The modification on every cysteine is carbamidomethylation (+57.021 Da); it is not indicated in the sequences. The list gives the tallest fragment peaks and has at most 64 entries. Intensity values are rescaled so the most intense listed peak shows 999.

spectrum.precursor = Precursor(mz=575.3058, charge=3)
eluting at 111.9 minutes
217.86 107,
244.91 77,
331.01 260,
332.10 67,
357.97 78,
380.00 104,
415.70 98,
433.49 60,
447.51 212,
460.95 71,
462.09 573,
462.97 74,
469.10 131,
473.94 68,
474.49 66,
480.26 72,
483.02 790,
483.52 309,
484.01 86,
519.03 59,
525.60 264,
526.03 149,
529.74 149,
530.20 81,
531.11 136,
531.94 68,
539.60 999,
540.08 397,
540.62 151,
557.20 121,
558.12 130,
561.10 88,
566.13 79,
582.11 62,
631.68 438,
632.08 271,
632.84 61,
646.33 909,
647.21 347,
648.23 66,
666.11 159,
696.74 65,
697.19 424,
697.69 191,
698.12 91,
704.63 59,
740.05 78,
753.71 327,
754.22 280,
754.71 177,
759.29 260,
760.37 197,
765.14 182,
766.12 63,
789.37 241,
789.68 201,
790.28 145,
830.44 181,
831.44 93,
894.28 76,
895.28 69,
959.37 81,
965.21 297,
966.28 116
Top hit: DDHNLAVEALALMLAK
Probability correct: 0.99
PTMs: none
Elemental formula: C75H126N20O24S
Calculated monoisotopic mass: 1722.8975 Da
Cleavages seen: 9 of 15
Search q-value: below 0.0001
Residues the ladder does not order: D1-A6, A11-L12
Explained peaks:
217.86: y2
331.01: y3
415.70: y8(2+)
447.51: b8(2+)
462.09: y4
462.97: y4 isotope
480.26: y9(2+)
483.02: b9(2+)
529.74: y10(2+)
539.60: b10(2+)
557.20: y5-18
558.12: y5-17
566.13: b11-18(2+)
631.68: b12(2+)
646.33: y6
647.21: y6 isotope
666.11: b6
697.19: b13(2+)
753.71: b14(2+)
759.29: y7
765.14: b7
766.12: b7 isotope
789.37: b15(2+)
830.44: y8
831.44: y8 isotope
894.28: b8
959.37: y9
965.21: b9
966.28: b9 isotope

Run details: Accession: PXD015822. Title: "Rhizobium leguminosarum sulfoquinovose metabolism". Source organism: Rhizobium cf. leguminosarum. Recorded for this sample: material: whole cell lysate; treatment: sulfoquinovose. Digestion of the proteins employed trypsin. Spectra from LTQ Orbitrap Elite, fragmentation method CID. Low-resolution MS/MS; allow 0.5 m/z on fragment masses.